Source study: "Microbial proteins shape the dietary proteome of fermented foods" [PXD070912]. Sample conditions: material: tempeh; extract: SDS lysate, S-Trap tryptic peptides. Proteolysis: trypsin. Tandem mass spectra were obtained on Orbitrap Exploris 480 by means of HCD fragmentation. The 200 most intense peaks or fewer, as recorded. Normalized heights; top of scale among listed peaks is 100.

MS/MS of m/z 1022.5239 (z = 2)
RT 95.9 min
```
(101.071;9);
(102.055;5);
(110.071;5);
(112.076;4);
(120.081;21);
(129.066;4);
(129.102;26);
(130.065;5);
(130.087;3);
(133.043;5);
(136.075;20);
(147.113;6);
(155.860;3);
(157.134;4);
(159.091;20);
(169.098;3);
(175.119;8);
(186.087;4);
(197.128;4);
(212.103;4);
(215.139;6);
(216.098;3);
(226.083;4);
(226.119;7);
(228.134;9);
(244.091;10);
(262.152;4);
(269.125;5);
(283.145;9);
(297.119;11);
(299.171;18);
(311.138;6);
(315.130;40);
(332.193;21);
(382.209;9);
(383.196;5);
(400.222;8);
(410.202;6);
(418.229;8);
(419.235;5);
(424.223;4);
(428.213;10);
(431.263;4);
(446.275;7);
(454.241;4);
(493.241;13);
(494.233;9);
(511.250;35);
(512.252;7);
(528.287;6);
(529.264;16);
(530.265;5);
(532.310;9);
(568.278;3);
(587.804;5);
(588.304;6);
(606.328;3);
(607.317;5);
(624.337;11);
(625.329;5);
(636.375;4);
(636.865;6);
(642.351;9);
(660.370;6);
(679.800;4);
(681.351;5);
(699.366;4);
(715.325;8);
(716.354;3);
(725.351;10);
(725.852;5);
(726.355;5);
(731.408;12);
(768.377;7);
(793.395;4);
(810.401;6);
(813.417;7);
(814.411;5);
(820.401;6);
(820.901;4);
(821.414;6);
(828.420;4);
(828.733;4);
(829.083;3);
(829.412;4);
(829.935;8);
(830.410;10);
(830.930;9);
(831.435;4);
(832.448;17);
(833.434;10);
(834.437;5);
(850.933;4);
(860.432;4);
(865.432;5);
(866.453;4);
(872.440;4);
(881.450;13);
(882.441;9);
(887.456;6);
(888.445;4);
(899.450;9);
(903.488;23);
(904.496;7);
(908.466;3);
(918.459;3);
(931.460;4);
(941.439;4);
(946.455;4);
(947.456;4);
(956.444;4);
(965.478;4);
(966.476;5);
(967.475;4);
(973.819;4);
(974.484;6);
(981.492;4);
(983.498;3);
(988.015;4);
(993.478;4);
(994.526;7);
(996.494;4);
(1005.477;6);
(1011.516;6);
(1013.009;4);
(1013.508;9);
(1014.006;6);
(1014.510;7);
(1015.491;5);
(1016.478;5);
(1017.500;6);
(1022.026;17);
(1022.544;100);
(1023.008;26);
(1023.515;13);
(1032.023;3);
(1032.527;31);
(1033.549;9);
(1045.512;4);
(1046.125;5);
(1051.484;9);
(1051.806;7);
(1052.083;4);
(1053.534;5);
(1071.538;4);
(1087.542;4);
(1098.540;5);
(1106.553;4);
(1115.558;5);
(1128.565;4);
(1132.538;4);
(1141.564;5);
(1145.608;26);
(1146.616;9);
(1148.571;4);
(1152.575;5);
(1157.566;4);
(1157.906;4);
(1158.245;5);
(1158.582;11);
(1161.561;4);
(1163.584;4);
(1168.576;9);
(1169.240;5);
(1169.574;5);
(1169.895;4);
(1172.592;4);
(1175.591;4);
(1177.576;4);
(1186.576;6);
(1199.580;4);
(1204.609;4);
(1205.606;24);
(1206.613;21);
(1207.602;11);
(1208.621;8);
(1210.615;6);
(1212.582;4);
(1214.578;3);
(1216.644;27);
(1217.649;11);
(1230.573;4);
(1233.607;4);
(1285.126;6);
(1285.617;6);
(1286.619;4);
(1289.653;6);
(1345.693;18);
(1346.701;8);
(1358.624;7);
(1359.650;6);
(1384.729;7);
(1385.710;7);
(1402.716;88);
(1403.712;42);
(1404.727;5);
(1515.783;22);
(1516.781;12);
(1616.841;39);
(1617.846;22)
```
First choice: ENAITIGEALEATAQTVGQK [high]
Bonds covered: 17 of 19
Ions assigned:
m/z 101.07: imm. Q
m/z 102.06: a1
m/z 129.10: y1-18
m/z 130.09: y1-17
m/z 147.11: y1
m/z 186.09: internal-NA
m/z 197.13: internal-IT-18
m/z 215.14: internal-IT
m/z 216.10: a2
m/z 226.08: b2-18
m/z 244.09: b2
m/z 297.12: b3-18
m/z 299.17: internal-NAI
m/z 315.13: b3
m/z 332.19: y3
m/z 410.20: b4-18
m/z 428.21: b4
m/z 431.26: y4
m/z 511.25: b5-18
m/z 512.25: b5-18 13C
m/z 529.26: b5
m/z 530.27: b5 13C
m/z 532.31: y5
m/z 624.34: b6-18
m/z 625.33: b6-17
m/z 642.35: b6
m/z 660.37: y6
m/z 681.35: b7-18
m/z 699.37: b7
m/z 731.41: y7
m/z 810.40: b8-18
m/z 828.42: b8
m/z 832.45: y8
m/z 881.45: b9-18
m/z 899.45: b9
m/z 903.49: y9
m/z 904.50: y9 13C
m/z 994.53: b10-18
m/z 1013.51: precursor-18^2
m/z 1014.01: precursor-18^2 13C
m/z 1014.51: precursor-18^2 13C2
m/z 1015.49: y10-17
m/z 1032.53: y10
m/z 1128.57: y11-17
m/z 1141.56: b11
m/z 1145.61: y11
m/z 1146.62: y11 13C
m/z 1216.64: y12
m/z 1217.65: y12 13C
m/z 1345.69: y13
m/z 1346.70: y13 13C
m/z 1384.73: y14-18
m/z 1385.71: y14-17
m/z 1402.72: y14
m/z 1403.71: y14 13C
m/z 1404.73: y14 13C2
m/z 1515.78: y15
m/z 1516.78: y15 13C
m/z 1616.84: y16
m/z 1617.85: y16 13C